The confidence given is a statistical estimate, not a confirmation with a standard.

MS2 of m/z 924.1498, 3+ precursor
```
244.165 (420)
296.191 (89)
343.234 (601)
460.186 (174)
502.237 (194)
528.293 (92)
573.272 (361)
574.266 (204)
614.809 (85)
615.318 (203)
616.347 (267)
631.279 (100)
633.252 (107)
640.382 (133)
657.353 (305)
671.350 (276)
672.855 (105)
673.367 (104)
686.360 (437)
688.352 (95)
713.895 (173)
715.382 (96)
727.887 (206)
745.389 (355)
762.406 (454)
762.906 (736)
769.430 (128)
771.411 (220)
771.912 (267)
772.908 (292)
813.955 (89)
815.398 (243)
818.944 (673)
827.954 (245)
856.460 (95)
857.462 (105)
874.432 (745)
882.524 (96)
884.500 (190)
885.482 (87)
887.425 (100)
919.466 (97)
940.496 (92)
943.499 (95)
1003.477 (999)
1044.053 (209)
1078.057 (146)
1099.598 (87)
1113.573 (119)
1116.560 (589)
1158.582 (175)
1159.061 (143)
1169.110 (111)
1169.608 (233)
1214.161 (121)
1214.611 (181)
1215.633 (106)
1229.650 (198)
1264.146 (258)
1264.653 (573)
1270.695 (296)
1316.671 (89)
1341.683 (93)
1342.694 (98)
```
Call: AC[Carbamidomethyl]LDLIEKPMGILSILEEEC[Carbamidomethyl]IVPK (confidence 0.50); else AC[Carbamidomethyl]IDLIEKPMGILSILEEEC[Carbamidomethyl]IVPK (confidence 0.50)
The I/L forms fit the peaks equally well.
Measured neutral mass: 2769.428 Da
Ion assignments for the leading candidate: 244.165 [y2], 343.234 [y3], 616.347 [y5], 745.389 [y6], 874.432 [y7], 1003.477 [y8], 502.237 [y8^2+], 1116.560 [y9], 1229.650 [y10], 615.318 [y10^2+], 1316.671 [y11], 715.382 [y12^2+], 771.912 [y13^2+], 1099.598 [y19^2+], 460.186 [b4], 573.272 [b5], 686.360 [b6], 815.398 [b7], 943.499 [b8], 614.809 [b11^2+], 1341.683 [b12], 671.350 [b12^2+], 727.887 [b13^2+], 771.411 [b14^2+], 827.954 [b15^2+], 884.500 [b16^2+], 1078.057 [b19^2+], 1214.611 [b21^2+], 1264.146 [b22^2+], 762.406 [b14-H2O^2+], 762.906 [b14-NH3^2+], 818.944 [b15-H2O^2+], 940.496 [b17-NH3^2+], 1264.653 [b22^2+ isotope], 1342.694 [b12 isotope]

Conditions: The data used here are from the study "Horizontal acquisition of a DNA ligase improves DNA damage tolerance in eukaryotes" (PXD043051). Sample species: Adineta vaga. Conditions of this sample: material: whole animal soluble protein extract. The digestion used trypsin. Data were collected on timsTOF Pro.